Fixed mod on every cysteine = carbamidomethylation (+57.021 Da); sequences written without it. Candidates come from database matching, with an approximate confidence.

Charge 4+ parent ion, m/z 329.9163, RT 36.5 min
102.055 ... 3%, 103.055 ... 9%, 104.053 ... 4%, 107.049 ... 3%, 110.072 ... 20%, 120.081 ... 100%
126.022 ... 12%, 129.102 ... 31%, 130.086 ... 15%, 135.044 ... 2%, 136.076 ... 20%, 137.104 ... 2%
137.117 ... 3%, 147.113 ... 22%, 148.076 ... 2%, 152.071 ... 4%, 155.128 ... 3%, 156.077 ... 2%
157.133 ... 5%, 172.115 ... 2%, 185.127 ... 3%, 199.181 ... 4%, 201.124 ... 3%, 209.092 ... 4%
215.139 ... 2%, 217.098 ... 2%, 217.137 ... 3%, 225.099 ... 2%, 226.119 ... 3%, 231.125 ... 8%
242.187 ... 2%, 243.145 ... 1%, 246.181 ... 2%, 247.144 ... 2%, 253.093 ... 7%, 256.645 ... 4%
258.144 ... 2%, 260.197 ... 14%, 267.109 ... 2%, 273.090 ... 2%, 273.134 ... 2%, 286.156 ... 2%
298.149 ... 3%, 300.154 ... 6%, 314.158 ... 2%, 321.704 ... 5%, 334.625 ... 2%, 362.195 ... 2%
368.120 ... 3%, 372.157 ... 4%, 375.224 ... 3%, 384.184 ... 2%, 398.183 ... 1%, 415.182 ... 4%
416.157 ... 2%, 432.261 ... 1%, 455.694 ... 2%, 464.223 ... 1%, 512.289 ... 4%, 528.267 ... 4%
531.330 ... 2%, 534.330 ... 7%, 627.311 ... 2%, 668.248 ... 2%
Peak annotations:
- 110.072: imm H
- 120.081: imm F
- 129.102: y1-H2O
- 130.086: y1-NH3
- 136.076: imm Y
- 147.113: y1
- 225.099: N[+0.9840]H-CO internal
- 242.187: y2-H2O
- 243.145: NK internal
- 253.093: N[+0.9840]H internal
- 256.645: y4^2
- 260.197: y2
- 314.158: y5^2
- 368.120: N[+0.9840]HD internal
- 375.224: y3
- 416.157: HYN[+0.9840] internal
- 464.223: y7^2
- 528.267: y8^2
- 627.311: y5
Top candidate: FNKHYN[+0.9840]HDLK
Match confidence: 0.99
Modifications: deamidation on N6 | Calculated monoisotopic mass: 1315.6309 Da | Matched intensity: 64% | Protein: Fibroleukin (FGL2, Q14314) | Protein positions: 345-354 | Protein's organism: Homo sapiens | Observed mass: 1315.636 Da

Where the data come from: The analysed material came from Homo sapiens. Experimental condition: material: formalin-fixed paraffin-embedded tumor tissue; clinical group: diffuse large B-cell lymphoma; mixed: patient tumor and super-SILAC cell line standard; extract: tryptic peptides, strong anion exchange fractionation. Digested with trypsin. Frag. method: HCD.